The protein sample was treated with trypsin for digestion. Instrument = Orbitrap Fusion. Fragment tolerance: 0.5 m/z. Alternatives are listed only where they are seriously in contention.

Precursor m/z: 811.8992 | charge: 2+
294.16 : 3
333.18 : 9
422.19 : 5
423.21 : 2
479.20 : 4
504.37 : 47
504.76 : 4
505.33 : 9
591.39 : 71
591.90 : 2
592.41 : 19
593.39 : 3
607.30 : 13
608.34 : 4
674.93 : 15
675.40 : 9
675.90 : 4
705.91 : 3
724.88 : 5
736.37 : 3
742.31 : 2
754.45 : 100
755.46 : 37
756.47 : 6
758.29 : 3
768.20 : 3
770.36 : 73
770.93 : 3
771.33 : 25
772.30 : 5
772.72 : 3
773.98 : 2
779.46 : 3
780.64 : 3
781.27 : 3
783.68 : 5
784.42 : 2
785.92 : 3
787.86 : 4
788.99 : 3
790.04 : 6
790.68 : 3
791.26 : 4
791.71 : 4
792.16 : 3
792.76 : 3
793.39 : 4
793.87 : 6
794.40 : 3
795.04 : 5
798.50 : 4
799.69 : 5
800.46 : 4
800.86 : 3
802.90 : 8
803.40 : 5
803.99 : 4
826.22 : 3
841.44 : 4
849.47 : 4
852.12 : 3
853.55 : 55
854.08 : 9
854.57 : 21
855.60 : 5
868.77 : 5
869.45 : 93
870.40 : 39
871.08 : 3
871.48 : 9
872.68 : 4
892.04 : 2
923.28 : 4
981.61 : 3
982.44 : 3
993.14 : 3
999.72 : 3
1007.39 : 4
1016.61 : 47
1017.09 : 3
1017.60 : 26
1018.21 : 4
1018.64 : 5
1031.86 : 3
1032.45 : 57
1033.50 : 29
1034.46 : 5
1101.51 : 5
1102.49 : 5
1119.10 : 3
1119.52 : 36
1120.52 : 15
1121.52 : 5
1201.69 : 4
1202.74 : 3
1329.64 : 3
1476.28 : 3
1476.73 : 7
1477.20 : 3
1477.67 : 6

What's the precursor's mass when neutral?
Computed: 1621.784 Da. Method: (m/z − 1.00728) × 2.

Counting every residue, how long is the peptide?
13 residues in total.

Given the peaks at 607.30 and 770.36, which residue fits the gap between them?
The peaks are 163.06 apart, matching tyrosine (Y) with residue mass 163.06.

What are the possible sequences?
[Gln->pyro-Glu]-QYFGQYVYSPLFK
Assignment confidence: 99%

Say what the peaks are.
y2 +FK at 294.16 | y4 +PL at 504.37 | y5 +S at 591.39 | y6 +Y at 754.45 | y7 +V at 853.55 | y8 +Y at 1016.61 | y10 +GQ at 1201.69 | y11 2+ +F at 674.93 | b3 +[Gln->pyro-Glu]-QYF at 422.19 | b4 +G at 479.20 | b5 +Q at 607.30 | b6 +Y at 770.36 | b7 +V at 869.45 | b8 +Y at 1032.45 | b9 +S at 1119.52 | b11 +PL at 1329.64 | b12 +F at 1476.73 | y6-H2O at 736.37 | b9-H2O at 1101.51 | b9-NH3 at 1102.49 | a7 at 841.44 | prec-H2O 2+ at 802.90 | b5 isotope at 608.34 | y6 isotope at 755.46 | b7 isotope at 870.40 | b8 isotope at 1033.50 | b9 isotope at 1120.52 | y10 isotope at 1202.74

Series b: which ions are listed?
b3, b4, b5, b6, b7, b8, b9, b11 and b12.

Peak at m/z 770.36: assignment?
m/z: 770.36 | Ion: b6 | Description: the first 6 residues (QYFGQY), charge 1+

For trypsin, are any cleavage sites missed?
No site was missed.